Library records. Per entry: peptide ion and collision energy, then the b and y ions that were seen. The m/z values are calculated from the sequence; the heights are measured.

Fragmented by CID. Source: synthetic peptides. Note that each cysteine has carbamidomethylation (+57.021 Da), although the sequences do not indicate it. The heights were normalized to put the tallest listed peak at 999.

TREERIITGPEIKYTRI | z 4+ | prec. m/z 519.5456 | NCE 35
1) 641.841/999 <b11 2+>
2) 552.314/595 <y4>
3) 698.383/383 <b12 2+>
4) 397.250/328 <y6 2+>
5) 340.534/144 <y8 3+>
6) 340.708/144 <y5 2+>
7) 680.409/114 <y5>
8) 563.661/105 <y14 3+>
9) 500.283/99 <b8 2+>
10) 389.251/82 <y3>
11) 387.199/79 <b3>
12) 528.793/72 <b9 2+>
13) 508.623/55 <b13 3+>
14) 762.431/53 <b13 2+>
15) 577.320/38 <b10 2+>
16) 510.298/26 <y8 2+>
17) 702.417/26 <y12 2+>
18) 645.874/25 <y11 2+>
19) 336.675/24 <b5 2+>
20) 359.541/20 <y9 3+>
21) 276.661/19 <y4 2+>
22) 793.493/16 <y6>
23) 258.156/13 <b2>
24) 538.809/11 <y9 2+>
25) 227.475/10 <y5 3+>
26) 465.925/9 <b12 3+>
27) 596.660/9 <b15 3+>
28) 428.230/8 <b11 3+>
29) 449.759/8 <b7 2+>
30) 461.771/7 <y7 2+>
31) 672.342/6 <b5>
32) 385.216/6 <b10 3+>
33) 393.217/6 <b6 2+>
34) 393.224/6 <y10 3+>
35) 288.203/5 <y2>
36) 468.613/4 <y12 3+>
37) 909.510/3 <y15 2+>
38) 898.510/3 <b7>
39) 430.919/2 <y11 3+>
40) 352.865/2 <b9 3+>
41) 300.175/2 <b7 3+>
42) 922.536/2 <y7>
43) 308.183/2 <y7 3+>
44) 785.426/1 <b6>
45) 780.467/1 <y13 2+>
46) 520.647/1 <y13 3+>
47) 265.169/1 <y6 3+>
48) 195.129/1 <y3 2+>
49) 1282.675/1 <b11>
50) 333.858/1 <b8 3+>
51) 999.558/1 <b8>
52) 894.486/1 <b15 2+>
53) 844.988/1 <y14 2+>
54) 194.103/1 <b3 2+>
55) 1076.610/1 <y9>
56) 516.241/1 <b4>
57) 1056.580/1 <b9>
58) 1019.588/1 <y8>

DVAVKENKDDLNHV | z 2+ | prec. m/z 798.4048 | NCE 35
1) 739.865/999 <b13 2+>
2) 740.891/323 <y13 2+>
3) 597.299/299 <y5>
4) 1083.506/267 <y9>
5) 1211.601/244 <y10>
6) 691.357/239 <y12 2+>
7) 1114.537/210 <b10>
8) 954.464/176 <y8>
9) 1341.664/175 <b12>
10) 286.140/155 <b3>
11) 655.839/155 <y11 2+>
12) 999.511/146 <b9>
13) 712.326/121 <y6>
14) 642.346/114 <b6>
15) 606.304/111 <y10 2+>
16) 1227.622/111 <b11>
17) 482.272/89 <y4>
18) 385.208/85 <b4>
19) 884.484/78 <b8>
20) 255.145/65 <y2>
21) 840.421/58 <y7>
22) 369.188/48 <y3>
23) 756.389/45 <b7>
24) 1310.670/31 <y11>
25) 1381.707/13 <y12>
26) 513.303/13 <b5>
27) 500.259/11 <b9 2+>
28) 671.336/10 <b12 2+>
29) 542.257/8 <y9 2+>
30) 614.314/7 <b11 2+>
31) 477.736/1 <y8 2+>
32) 378.698/1 <b7 2+>
33) 215.103/1 <b2>
34) 1478.723/1 <b13>

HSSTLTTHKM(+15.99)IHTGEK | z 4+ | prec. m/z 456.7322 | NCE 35
1) 559.939/999 <b15 3+>
2) 562.954/279 <y15 3+>
3) 548.782/260 <y9 2+>
4) 434.225/235 <y4>
5) 433.212/232 <b8 2+>
6) 433.556/232 <y11 3+>
7) 649.830/210 <y11 2+>
8) 480.253/150 <y8 2+>
9) 599.306/141 <y10 2+>
10) 399.873/135 <y10 3+>
11) 413.178/132 <b4>
12) 526.262/130 <b5>
13) 366.190/111 <y9 3+>
14) 416.205/89 <y7 2+>
15) 516.924/81 <b14 3+>
16) 533.943/80 <y14 3+>
17) 627.310/60 <b6>
18) 627.319/60 <b11 2+>
19) 571.283/53 <y5>
20) 147.113/51 <y1>
21) 471.250/50 <y12 3+>
22) 225.098/39 <b2>
23) 333.177/38 <y3>
24) 497.917/37 <b13 3+>
25) 570.777/36 <b10 2+>
26) 706.372/33 <y12 2+>
27) 314.158/33 <b6 2+>
28) 728.357/31 <b7>
29) 286.145/30 <y5 2+>
30) 756.896/29 <y13 2+>
31) 464.235/28 <b12 3+>
32) 504.933/25 <y13 3+>
33) 342.687/21 <y6 2+>
34) 497.259/20 <b9 2+>
35) 380.854/19 <b10 3+>
36) 695.848/18 <b12 2+>
37) 276.155/12 <y2>
38) 364.682/11 <b7 2+>
39) 167.092/9 <y3 2+>
40) 207.093/8 <b4 2+>
41) 684.367/7 <y6>
42) 312.130/6 <b3>
43) 320.504/5 <y8 3+>
44) 289.144/5 <b8 3+>
45) 746.372/4 <b13 2+>
46) 959.498/4 <y8>
47) 831.403/3 <y7>
48) 800.412/2 <y14 2+>
49) 774.883/2 <b14 2+>
50) 263.635/2 <b5 2+>

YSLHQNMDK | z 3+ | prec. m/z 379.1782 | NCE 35
1) 486.732/999 <y8 2+>
2) 443.216/988 <y7 2+>
3) 495.211/327 <b8 2+>
4) 364.187/320 <b3>
5) 251.103/312 <b2>
6) 251.126/312 <b4 2+>
7) 315.156/261 <b5 2+>
8) 386.674/175 <y6 2+>
9) 147.113/151 <y1>
10) 318.145/113 <y5 2+>
11) 262.140/96 <y2>
12) 629.304/76 <b5>
13) 507.223/59 <y4>
14) 372.177/57 <b6 2+>
15) 501.246/55 <b4>
16) 635.282/51 <y5>
17) 393.180/40 <y3>
18) 197.094/40 <y3 2+>
19) 772.341/9 <y6>
20) 254.115/3 <y4 2+>

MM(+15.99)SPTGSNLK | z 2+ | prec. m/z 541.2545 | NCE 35
1) 803.426/999 <y8>
2) 716.394/455 <y7>
3) 279.083/362 <b2>
4) 366.115/188 <b3>
5) 475.734/118 <y9 2+>
6) 518.293/56 <y5>
7) 950.461/40 <y9>
8) 463.168/24 <b4>
9) 461.272/21 <y4>
10) 619.341/20 <y6>
11) 935.396/20 <b9>
12) 402.217/17 <y8 2+>
13) 374.240/15 <y3>
14) 564.216/13 <b5>
15) 822.312/12 <b8>
16) 260.197/10 <y2>
17) 708.269/8 <b7>
18) 621.237/6 <b6>
19) 358.701/5 <y7 2+>
20) 310.174/2 <y6 2+>

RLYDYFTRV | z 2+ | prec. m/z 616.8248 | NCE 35
1) 548.283/999 <b4>
2) 685.367/884 <y5>
3) 558.285/156 <b8 2+>
4) 858.414/87 <b6>
5) 959.462/56 <b7>
6) 1076.541/52 <y8>
7) 711.346/46 <b5>
8) 963.457/34 <y7>
9) 482.232/29 <y7 2+>
10) 800.394/29 <y6>
11) 433.256/25 <b3>
12) 538.774/21 <y8 2+>
13) 356.177/17 <b5 2+>
14) 375.235/17 <y3>
15) 522.303/15 <y4>
16) 480.235/14 <b7 2+>
17) 274.187/9 <y2>
18) 270.192/8 <b2>
19) 343.187/5 <y5 2+>
20) 1115.563/1 <b8>
21) 274.645/1 <b4 2+>

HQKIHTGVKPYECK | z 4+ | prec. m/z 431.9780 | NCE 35
1) 348.655/999 <y5 2+>
2) 541.271/666 <y9 2+>
3) 526.933/612 <b13 3+>
4) 322.685/489 <b5 2+>
5) 515.301/407 <b9 2+>
6) 412.702/343 <y6 2+>
7) 696.302/316 <y5>
8) 599.249/297 <y4>
9) 307.143/257 <y2>
10) 406.869/251 <y10 3+>
11) 451.254/237 <b8 2+>
12) 490.747/229 <y8 2+>
13) 376.221/228 <b10 3+>
14) 529.949/201 <y13 3+>
15) 487.262/183 <y12 3+>
16) 507.304/161 <b4>
17) 266.125/148 <b2>
18) 249.142/140 <b6 3+>
19) 394.220/125 <b3>
20) 473.589/115 <b12 3+>
21) 609.800/104 <y10 2+>
22) 462.236/96 <y7 2+>
23) 666.342/80 <y11 2+>
24) 563.828/77 <b10 2+>
25) 436.186/74 <y3>
26) 401.720/69 <b7 2+>
27) 373.209/64 <b6 2+>
28) 147.113/53 <y1>
29) 268.149/51 <b7 3+>
30) 254.156/39 <b4 2+>
31) 327.501/38 <y8 3+>
32) 644.363/34 <b5>
33) 901.500/33 <b8>
34) 301.172/33 <b8 3+>
35) 444.564/32 <y11 3+>
36) 730.390/29 <y12 2+>
37) 218.597/26 <y3 2+>
38) 275.471/23 <y6 3+>
39) 215.459/21 <b5 3+>
40) 709.881/14 <b12 2+>
41) 824.397/12 <y6>
42) 923.466/11 <y7>
43) 197.614/10 <b3 2+>
44) 1081.535/10 <y9>
45) 802.432/9 <b7>
46) 745.410/6 <b6>
47) 154.075/3 <y2 2+>